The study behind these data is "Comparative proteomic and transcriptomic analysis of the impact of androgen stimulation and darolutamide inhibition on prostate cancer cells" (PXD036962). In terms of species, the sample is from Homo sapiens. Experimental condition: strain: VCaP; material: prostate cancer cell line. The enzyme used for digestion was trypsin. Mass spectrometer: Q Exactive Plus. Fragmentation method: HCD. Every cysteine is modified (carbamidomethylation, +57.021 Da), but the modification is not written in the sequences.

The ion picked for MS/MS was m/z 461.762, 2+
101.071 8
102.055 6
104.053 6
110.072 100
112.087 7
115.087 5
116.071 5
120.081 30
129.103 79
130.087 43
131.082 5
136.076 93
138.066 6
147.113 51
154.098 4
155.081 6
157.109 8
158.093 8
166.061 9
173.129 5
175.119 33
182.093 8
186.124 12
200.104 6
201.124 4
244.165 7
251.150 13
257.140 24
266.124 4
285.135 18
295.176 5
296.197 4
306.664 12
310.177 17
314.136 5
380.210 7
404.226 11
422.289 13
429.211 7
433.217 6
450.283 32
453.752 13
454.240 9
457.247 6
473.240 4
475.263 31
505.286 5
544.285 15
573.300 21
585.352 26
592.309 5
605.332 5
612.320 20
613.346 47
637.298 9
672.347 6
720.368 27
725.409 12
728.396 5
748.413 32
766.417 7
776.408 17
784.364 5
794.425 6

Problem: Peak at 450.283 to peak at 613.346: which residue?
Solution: The separation is 163.063, consistent with tyrosine (Y) at residue mass 163.063.

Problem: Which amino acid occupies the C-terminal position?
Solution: That is lysine (K).

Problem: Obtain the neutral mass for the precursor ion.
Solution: The neutral mass is 921.509 Da, from (m/z − 1.00728) × 2.

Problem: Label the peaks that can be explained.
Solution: 112.09 is imm(R-NH3), 129.10 is y1-H2O, 130.09 is y1-NH3, 136.08 is imm(Y), 147.11 is y1, 310.18 is y2, 422.29 is a4, 450.28 is b4, 457.25 is PPVY internal, 473.24 is y3, 585.35 is a5, 613.35 is b5, 748.41 is a6, 766.42 is y6, 776.41 is b6

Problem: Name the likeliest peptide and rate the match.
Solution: RPPVYYK (confidence 95%)

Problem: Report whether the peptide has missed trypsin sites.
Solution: None were missed.

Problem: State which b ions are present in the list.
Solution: b4, b5 and b6.

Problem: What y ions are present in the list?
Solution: y1, y2, y3 and y6.

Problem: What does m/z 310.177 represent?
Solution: m/z 310.177 is y2: the last 2 residues (YK), charge 1+.